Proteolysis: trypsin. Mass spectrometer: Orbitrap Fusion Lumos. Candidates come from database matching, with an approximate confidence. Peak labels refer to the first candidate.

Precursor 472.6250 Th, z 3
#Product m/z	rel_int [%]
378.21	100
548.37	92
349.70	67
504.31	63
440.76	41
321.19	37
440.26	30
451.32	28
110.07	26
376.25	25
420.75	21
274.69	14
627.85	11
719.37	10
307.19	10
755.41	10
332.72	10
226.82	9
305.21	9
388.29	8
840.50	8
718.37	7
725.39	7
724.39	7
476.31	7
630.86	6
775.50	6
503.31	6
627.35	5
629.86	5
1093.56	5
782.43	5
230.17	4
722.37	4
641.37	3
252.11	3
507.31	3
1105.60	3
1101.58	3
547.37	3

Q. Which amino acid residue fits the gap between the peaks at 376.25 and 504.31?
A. The spacing comes out at 128.06. That corresponds to glutamine (Q), residue mass 128.06.

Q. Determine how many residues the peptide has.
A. Residues: 8.

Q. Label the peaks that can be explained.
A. 451.32 [y1 +K(tmtpro)], 548.37 [y2 +P], 274.69 [y2++], 775.50 [y5 +GGI], 376.25 [b1 +(tmtpro)-A], 504.31 [b2 +Q], 641.37 [b3 +H], 321.19 [b3++], 349.70 [b4++ +G], 755.41 [b5 +G], 378.21 [b5++], 476.31 [a2], 252.11 [int HGG], 110.07 [Imm-H], 305.21 [intact tag]

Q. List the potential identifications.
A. (tmtpro)-AQHGGIPK(tmtpro) (confidence 99%)